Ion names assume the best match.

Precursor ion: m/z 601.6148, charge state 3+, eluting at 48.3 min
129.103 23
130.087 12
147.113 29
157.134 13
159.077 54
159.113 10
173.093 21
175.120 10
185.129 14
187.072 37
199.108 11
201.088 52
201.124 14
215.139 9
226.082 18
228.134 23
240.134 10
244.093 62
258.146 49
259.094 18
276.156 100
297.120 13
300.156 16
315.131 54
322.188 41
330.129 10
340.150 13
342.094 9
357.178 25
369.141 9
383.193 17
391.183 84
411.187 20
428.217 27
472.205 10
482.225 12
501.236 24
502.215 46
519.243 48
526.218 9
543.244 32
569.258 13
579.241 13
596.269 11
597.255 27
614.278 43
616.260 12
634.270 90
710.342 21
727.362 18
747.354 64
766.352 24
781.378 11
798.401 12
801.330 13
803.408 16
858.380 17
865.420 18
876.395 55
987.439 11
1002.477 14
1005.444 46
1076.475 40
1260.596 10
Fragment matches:
147.113,y(1)+
276.156,y(2)+
391.183,y(3)+
519.243,y(4)+
634.270,y(5)+
747.354,y(6)+
876.395,y(7)+
1005.444,y(8)+
1076.475,y(9)+
1260.596,y(11)+
187.072,b(2)+
300.156,b(3)+
543.244,b(5)+
614.278,b(6)+
727.362,b(7)+
798.401,b(8)+
129.103,y(1)-H2O+
130.087,y(1)-NH3+
258.146,y(2)-H2O+
501.236,y(4)-H2O+
502.215,y(4)-NH3+
616.260,y(5)-H2O+
858.380,y(7)-H2O+
526.218,b(5)-NH3+
596.269,b(6)-H2O+
597.255,b(6)-NH3+
710.342,b(7)-NH3+
781.378,b(8)-NH3+
159.077,a(2)+
157.134,internal AL-CO
173.093,internal EA-CO
185.129,internal AL
201.088,internal EA
226.082,internal NE-H2O
228.134,internal LN
244.093,internal NE
259.094,internal EE
297.120,internal NEA-H2O
315.131,internal NEA
330.129,internal AEE
357.178,internal LNE
428.217,internal ALNE
472.205,internal LDQN[+0.9840]
Candidate: DALNEALAEELDQN[+0.9840]EK, 99%
Bonds covered: 13 of 15 | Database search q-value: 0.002

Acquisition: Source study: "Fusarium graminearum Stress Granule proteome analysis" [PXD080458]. organism=Fusarium graminearum. Sample conditions: extract: stress granule-enriched fraction. The peptides come from proteins digested with trypsin. MS/MS acquired on Q Exactive.